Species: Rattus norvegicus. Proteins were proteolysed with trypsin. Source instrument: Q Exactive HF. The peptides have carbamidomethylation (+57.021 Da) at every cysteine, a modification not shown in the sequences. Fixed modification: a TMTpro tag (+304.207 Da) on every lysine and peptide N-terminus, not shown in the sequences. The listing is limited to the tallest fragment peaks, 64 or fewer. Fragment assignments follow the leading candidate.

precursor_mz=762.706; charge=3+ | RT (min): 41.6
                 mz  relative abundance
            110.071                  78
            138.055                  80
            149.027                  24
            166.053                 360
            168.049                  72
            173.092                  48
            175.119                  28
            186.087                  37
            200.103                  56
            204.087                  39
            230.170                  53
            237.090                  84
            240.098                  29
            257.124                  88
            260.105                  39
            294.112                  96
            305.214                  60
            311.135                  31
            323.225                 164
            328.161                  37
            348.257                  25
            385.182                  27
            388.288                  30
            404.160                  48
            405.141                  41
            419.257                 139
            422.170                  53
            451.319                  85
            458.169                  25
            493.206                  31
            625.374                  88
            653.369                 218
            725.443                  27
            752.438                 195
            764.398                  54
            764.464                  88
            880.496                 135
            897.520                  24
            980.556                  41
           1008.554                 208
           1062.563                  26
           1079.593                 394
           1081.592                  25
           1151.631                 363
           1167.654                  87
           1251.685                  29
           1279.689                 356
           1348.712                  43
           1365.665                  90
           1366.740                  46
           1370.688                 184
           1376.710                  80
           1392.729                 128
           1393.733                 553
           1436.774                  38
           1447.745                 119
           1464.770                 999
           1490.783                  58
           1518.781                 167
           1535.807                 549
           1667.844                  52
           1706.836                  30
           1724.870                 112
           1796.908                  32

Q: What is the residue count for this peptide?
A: 20 amino acid residues.

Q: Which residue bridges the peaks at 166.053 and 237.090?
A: The distance between the peaks is 71.037, which fits the residue mass of alanine (A), 71.037.

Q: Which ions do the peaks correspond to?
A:
y1+ +M(ox)	166.053
y2+ +A	237.090
y3+ +G	294.112
y4+ +Q	422.170
y5+ +A	493.206
b1+ +N	419.257
b3+ +PH	653.369
b4+ +V	752.438
b5+ +Q	880.496
b6+ +Q	1008.554
b7+ +A	1079.593
b10+ +AQN	1392.729
y2-CH4SO+	173.092
y4-H2O+	404.160
y4-NH3+	405.141
b7-NH3+	1062.563
a3+	625.374
a6+	980.556
int. GAA	200.103
int. NAA	257.124
int. AMG	260.105
int. QQA	328.161
int. AAQN	385.182
immonium H	110.071
tag ion	305.214

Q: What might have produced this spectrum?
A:
- NPHVQQAAQNAAMGAAQGAM(ox) (confidence 0.99)

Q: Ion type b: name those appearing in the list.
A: b1, b3, b4, b5, b6, b7 and b10.

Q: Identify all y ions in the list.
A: y1, y2, y3, y4 and y5.

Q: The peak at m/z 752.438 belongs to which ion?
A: Peak at m/z 752.438, assigned b4+: the first 4 residues (NPHV), charge 1+.